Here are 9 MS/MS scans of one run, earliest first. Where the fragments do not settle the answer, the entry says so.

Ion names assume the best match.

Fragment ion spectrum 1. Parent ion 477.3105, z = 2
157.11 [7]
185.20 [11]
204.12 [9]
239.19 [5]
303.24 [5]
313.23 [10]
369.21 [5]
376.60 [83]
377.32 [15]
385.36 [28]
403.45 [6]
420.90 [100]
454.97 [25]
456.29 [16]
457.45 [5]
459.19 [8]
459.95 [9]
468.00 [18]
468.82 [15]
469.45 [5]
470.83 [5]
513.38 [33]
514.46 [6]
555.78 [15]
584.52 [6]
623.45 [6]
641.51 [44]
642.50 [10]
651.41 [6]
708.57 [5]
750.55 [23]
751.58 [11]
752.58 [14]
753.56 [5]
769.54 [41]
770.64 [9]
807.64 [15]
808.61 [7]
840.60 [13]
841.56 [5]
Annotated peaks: none
Plausible peptides: unidentified

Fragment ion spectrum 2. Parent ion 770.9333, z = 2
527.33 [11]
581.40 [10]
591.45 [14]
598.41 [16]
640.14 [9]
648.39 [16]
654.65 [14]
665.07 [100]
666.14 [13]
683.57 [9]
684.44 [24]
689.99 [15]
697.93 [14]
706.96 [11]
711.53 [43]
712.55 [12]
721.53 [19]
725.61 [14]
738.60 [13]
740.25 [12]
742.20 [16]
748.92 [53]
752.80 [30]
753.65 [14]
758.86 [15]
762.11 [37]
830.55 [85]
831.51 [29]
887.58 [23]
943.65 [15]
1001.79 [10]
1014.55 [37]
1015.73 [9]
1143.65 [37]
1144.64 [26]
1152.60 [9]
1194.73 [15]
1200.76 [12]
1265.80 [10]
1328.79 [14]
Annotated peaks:
665.07,y11(2+)
830.55,y7
711.53,b6
762.11,prec-H2O(2+)
1014.55,y9
1143.65,y10
831.51,y7 iso1
1144.64,y10 iso1
721.53,y12(2+)
598.41,b5
1194.73,b10
943.65,y8
697.93,b12(2+)
1328.79,y11
712.55,b6 iso1
527.33,b4
1265.80,b11
581.40,b5-NH3
1015.73,y9 iso1
Plausible peptides:
#1 VIK(+57.02)EALPKEEAEK (confidence 65%)
#2 VIKE(+57.02)ALPKEEAEK (confidence 10%)
#3 other (confidence 25%)
The site of the modification is ambiguous.

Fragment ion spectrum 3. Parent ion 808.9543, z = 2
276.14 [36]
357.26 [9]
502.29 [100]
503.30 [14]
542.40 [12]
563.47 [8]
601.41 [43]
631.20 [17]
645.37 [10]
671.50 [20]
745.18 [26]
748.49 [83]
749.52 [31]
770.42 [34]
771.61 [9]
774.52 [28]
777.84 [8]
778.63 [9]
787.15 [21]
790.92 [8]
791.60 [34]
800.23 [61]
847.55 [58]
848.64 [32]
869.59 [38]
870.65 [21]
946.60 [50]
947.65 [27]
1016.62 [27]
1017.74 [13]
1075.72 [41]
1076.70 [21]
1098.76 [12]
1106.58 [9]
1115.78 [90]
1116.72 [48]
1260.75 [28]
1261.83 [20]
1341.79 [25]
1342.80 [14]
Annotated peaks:
502.29,y4
1115.78,b9
748.49,y6
800.23,prec-H2O(2+)
847.55,y7
946.60,y8
1116.72,b9 iso1
601.41,y5
1075.72,y9
869.59,b7
276.14,y2
770.42,b6
848.64,y7 iso1
749.52,y6 iso1
1260.75,y10
1016.62,b8
947.65,y8 iso1
745.18,y12(2+)
1341.79,b11
870.65,b7 iso1
1076.70,y9 iso1
671.50,b5
1261.83,y10 iso1
631.20,y10(2+)
1342.80,b11 iso1
503.30,y4 iso1
1017.74,b8 iso1
542.40,b4
1098.76,b9-NH3
771.61,b6 iso1
357.26,b3
Plausible peptides:
#1 KLDK(+57.02)EVVFVPETR (confidence 75%)
#2 other (confidence 25%)

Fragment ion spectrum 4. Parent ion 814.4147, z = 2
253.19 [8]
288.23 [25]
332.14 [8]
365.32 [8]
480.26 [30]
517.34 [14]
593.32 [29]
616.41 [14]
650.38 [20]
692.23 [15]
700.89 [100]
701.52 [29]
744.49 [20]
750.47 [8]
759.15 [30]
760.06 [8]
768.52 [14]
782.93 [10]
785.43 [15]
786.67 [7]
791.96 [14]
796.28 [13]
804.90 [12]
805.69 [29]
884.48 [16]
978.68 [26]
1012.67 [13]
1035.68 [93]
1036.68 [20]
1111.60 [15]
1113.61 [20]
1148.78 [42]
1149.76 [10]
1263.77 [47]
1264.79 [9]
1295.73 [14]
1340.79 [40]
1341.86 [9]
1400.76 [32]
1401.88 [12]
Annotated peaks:
700.89,y12(2+)
1035.68,y9
1263.77,y11
1148.78,y10
1340.79,b12
1400.76,y12
480.26,b4
593.32,b5
805.69,prec-H2O(2+)
978.68,y8
288.23,y2
650.38,b6
1036.68,y9 iso1
744.49,y6
884.48,b8
1111.60,b10
785.43,a7
517.34,y4
616.41,y5
1012.67,b9
1401.88,y12 iso1
1149.76,y10 iso1
1341.86,b12 iso1
1264.79,y11 iso1
750.47,y13(2+)
365.32,b3
Plausible peptides:
#1 (+57.02)-AVHDLGYAQVNDIR (confidence 90%)
Mods: carbamidomethylation on the N-terminus | Mass error: +2.1 ppm | Bond coverage: 10 of 13 | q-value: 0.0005

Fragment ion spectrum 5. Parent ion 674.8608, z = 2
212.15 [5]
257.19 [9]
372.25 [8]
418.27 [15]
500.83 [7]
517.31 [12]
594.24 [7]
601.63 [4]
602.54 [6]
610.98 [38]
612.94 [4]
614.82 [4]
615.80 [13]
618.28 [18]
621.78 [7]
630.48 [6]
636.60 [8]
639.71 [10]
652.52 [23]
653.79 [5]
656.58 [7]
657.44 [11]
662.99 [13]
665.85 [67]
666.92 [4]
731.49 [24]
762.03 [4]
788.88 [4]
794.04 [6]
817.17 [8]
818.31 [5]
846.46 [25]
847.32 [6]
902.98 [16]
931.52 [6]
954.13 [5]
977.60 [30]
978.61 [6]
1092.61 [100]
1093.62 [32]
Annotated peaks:
1092.61,y10
665.85,prec-H2O(2+)
610.98,y11(2+)
1093.62,y10 iso1
977.60,y9
846.46,y8
731.49,y7
618.28,b5
418.27,y4
517.31,y5
257.19,b2
372.25,b3
978.61,y9 iso1
630.48,y6
847.32,y8 iso1
931.52,b8
Plausible peptides:
#1 (+57.02)-AKDMDTIVSLAK (confidence 65%)
#2 AK(+57.02)DMDTIVSLAK (confidence 5%)
#3 other (confidence 30%)
The site of the modification is ambiguous.

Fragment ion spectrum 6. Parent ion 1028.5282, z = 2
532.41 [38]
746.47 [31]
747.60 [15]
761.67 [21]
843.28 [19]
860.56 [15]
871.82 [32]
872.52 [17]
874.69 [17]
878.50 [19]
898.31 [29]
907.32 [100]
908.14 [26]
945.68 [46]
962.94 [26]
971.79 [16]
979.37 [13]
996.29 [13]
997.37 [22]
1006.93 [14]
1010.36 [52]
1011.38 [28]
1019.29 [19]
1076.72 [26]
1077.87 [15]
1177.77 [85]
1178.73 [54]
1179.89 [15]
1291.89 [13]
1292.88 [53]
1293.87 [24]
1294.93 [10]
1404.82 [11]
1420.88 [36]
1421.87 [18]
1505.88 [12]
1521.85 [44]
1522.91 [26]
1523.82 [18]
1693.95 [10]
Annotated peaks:
907.32,y17(2+)
1177.77,y11
1178.73,y11 iso1
1292.88,y12
945.68,y9
1521.85,y14
532.41,y5
1420.88,y13
871.82,y16(2+)
746.47,b7-NH3 or y7
1522.91,y14 iso1
1076.72,y10
1293.87,y12 iso1
761.67,y14(2+)
1019.29,prec-H2O(2+)
843.28,y15(2+)
878.50,b8
1523.82,b14
1421.87,y13 iso1
874.69,y8
971.79,y18(2+)
860.56,b8-H2O
1077.87,y10 iso1
1505.88,b14-H2O
1693.95,b16
Plausible peptides:
#1 IEAGYTQDTMAQTIGLSKK with an M+1 precursor (confidence 99%)
Mods: none | Bond coverage: 13 of 18 | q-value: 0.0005

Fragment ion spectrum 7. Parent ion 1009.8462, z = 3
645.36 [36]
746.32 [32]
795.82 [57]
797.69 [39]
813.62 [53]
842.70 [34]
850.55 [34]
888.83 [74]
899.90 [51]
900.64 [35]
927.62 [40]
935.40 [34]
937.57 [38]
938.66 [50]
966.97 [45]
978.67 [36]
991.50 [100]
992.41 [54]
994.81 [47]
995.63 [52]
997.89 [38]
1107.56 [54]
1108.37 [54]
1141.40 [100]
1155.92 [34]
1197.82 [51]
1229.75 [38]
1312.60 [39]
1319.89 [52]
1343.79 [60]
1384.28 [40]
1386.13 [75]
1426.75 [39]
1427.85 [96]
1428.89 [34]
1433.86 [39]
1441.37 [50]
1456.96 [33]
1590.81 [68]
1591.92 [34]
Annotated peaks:
991.50,y18(2+)
1141.40,y21(2+)
1386.13,y25(2+)
1343.79,y12
1107.56,b20(2+)
813.62,y7
1319.89,b24(2+)
899.90,y16(2+) or b16(2+)
1384.28,b25(2+)
1433.86,b13
1312.60,y24(2+)
797.69,y14(2+)
1229.75,b11
935.40,y17(2+)
842.70,b15(2+)
1456.96,y13
746.32,b6
Plausible peptides:
#1 KQFNNNPTTIAGFHLDTDQAPVLDELK with an M+1 precursor (confidence 98%)
Mods: none | Bond coverage: 12 of 26 | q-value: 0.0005

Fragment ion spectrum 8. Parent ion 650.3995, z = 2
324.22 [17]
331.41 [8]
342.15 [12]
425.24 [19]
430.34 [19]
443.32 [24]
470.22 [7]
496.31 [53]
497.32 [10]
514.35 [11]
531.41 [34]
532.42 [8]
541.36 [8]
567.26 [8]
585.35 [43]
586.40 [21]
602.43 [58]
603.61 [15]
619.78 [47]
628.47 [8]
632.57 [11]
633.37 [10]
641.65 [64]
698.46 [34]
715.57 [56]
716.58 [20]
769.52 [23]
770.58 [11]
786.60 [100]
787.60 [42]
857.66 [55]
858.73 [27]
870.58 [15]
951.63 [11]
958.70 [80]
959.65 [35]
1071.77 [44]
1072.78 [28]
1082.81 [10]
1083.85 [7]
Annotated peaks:
786.60,y8
958.70,y10
641.65,prec-H2O(2+)
602.43,y6
715.57,y7
857.66,y9
496.31,b5-H2O
1071.77,y11
585.35,b6
787.60,y8 iso1
959.65,y10 iso1
531.41,y5
698.46,b7
1072.78,y11 iso1
858.73,y9 iso1
443.32,b4
769.52,b8
586.40,b6 iso1
716.58,y7 iso1
430.34,y4
425.24,b4-H2O
324.22,b3-H2O
870.58,b9
603.61,y6 iso1
342.15,b3
770.58,b8 iso1
514.35,b5
951.63,b10-H2O
1082.81,b11
497.32,b5-H2O iso1
532.42,y5 iso1
331.41,y3
1083.85,b11 iso1
Plausible peptides:
#1 (+26.02)-TTLTAAIATVLAK (confidence 75%)
#2 other (confidence 25%)

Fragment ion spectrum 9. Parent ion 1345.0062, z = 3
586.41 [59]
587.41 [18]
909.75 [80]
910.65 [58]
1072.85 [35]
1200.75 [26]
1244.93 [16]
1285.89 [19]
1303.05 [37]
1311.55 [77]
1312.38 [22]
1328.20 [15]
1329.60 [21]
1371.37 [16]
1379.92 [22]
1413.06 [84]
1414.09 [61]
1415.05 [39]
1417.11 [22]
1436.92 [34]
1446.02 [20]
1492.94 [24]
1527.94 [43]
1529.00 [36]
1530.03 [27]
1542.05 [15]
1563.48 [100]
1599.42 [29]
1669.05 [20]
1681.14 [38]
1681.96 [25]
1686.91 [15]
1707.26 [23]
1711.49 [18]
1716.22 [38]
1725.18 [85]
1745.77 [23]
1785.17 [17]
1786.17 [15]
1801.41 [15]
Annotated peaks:
1413.06,y12
909.75,y8
1311.55,b24(2+)
1414.09,y12 iso1
586.41,y5
910.65,y8 iso1
1527.94,y13
1681.14,y30(2+)
1529.00,y13 iso1
1072.85,y9
1200.75,y10
1492.94,y27(2+) or a14
1417.11,b26(2+)
1379.92,y25(2+)
1329.60,y24(2+)
1446.02,b13-H2O
1285.89,y23(2+)
587.41,y5 iso1
1785.17,y16
1244.93,b23-H2O(2+) or y33(3+)
1786.17,y16 iso1
Plausible peptides:
#1 LSTNEQFQTLITSGHSEFN(+0.98)LSGLDPDQYPLLPQVSR (confidence 65%)
#2 LSTNEQFQTLITSGHSEFNLSGLDPDQYPLLPQVSR with an M+1 precursor (confidence 5%)
#3 other (confidence 30%)
A deamidated peptide is hard to tell from a heavier isotope of the unmodified one.

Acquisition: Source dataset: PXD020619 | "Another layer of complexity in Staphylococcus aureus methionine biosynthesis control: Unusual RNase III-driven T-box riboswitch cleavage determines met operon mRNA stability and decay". The sample was sourced from Staphylococcus aureus subsp. aureus str. Newman. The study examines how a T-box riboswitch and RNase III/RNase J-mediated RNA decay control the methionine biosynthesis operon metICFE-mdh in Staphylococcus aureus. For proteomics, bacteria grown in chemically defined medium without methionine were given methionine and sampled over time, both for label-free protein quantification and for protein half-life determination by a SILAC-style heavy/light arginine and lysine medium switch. Recorded for this sample: strain: Newman; material: cells; medium: chemically defined medium without methionine; treatment: methionine addition after methionine deprivation; dose: 10 mM methionine; time: 60 min after methionine addition; method: Orbitrap Elite, label-free. Peptides were produced with trypsin as the protease. Acquired with CID fragmentation. Low-resolution MS/MS; allow 0.5 m/z on fragment masses.